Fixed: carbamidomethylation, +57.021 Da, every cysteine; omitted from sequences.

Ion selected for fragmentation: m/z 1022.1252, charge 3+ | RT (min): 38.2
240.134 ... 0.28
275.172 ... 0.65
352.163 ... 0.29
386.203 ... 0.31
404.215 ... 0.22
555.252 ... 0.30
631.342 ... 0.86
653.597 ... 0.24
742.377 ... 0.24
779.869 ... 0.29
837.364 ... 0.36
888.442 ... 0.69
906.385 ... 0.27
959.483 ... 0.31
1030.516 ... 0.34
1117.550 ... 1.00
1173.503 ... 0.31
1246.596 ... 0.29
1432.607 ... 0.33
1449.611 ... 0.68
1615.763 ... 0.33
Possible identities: {"ETPWHGQGQDQGQGPSQESAAEQGAVEKQ": "probable"}
PTMs: none | Chemical formula: C126H190N40O50 | Monoisotopic mass: 3063.3554 Da | Precursor mass error: -0.5 ppm | Intensity explained: 76% | Bonds covered: 10 of 28 | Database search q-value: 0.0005 | From protein: Synaptophysin-like protein 2 (Sypl2, O89104) | Precursor neutral mass: 3063.354 Da | Order not fixed by the main ion series: E1-Q13, P15-Q17, E22-Q23, G24-V26, K28-Q29
Peaks accounted for:
240.134 ... 0.28 "unassigned"
275.172 ... 0.65 "y2"
352.163 ... 0.29 "unassigned"
386.203 ... 0.31 "y3-18"
404.215 ... 0.22 "y3"
555.252 ... 0.30 "unassigned"
631.342 ... 0.86 "y6"
653.597 ... 0.24 "unassigned"
742.377 ... 0.24 "y7-17"
779.869 ... 0.29 "y15^2"
837.364 ... 0.36 "unassigned"
888.442 ... 0.69 "y8"
906.385 ... 0.27 "unassigned"
959.483 ... 0.31 "y9"
1030.516 ... 0.34 "y10"
1117.550 ... 1.00 "y11"
1173.503 ... 0.31 "unassigned"
1246.596 ... 0.29 "y12"
1432.607 ... 0.33 "b13-17"
1449.611 ... 0.68 "b13"
1615.763 ... 0.33 "y16"

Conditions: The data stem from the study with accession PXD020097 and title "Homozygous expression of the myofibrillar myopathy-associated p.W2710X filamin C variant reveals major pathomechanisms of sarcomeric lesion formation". Sample species: Mus musculus. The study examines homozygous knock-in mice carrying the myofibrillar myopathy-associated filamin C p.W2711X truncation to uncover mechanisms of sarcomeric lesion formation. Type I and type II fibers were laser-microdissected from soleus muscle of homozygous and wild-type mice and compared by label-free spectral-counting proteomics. Proteins were subjected to digestion with trypsin. Spectra from Q Exactive.